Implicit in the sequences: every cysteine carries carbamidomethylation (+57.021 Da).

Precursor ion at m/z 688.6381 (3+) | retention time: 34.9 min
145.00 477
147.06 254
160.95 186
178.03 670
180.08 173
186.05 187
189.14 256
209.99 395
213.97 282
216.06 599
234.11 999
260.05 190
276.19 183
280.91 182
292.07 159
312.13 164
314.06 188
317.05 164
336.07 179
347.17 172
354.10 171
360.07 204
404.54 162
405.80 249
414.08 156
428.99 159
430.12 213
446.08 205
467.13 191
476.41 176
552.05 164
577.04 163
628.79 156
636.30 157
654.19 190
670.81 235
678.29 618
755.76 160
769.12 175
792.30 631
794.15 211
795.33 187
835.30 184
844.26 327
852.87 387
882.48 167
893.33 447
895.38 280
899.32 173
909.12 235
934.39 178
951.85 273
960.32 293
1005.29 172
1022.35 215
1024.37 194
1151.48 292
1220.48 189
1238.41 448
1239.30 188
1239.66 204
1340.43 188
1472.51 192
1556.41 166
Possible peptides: {"[Carbamyl]-TSQLTDHSEETNSDELSK": "80%"}
Peak labels:
234.11 y2
792.30 y7
678.29 y6
216.06 y2-H2O
145.00 b1
1238.41 y11
893.33 y8
852.87 y15++
960.32 y17++
1151.48 y10
213.97 b2-H2O
895.38 b8-H2O
147.06 y1
1022.35 y9
360.07 b3
1024.37 b9-H2O
1472.51 y13-H2O
1220.48 y11-H2O
1239.30 y11 isotope
347.17 y3

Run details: Proteolysis was carried out with trypsin. MS/MS fragmentation: HCD. Fragments were measured at unit resolution, so match them within 0.5 m/z.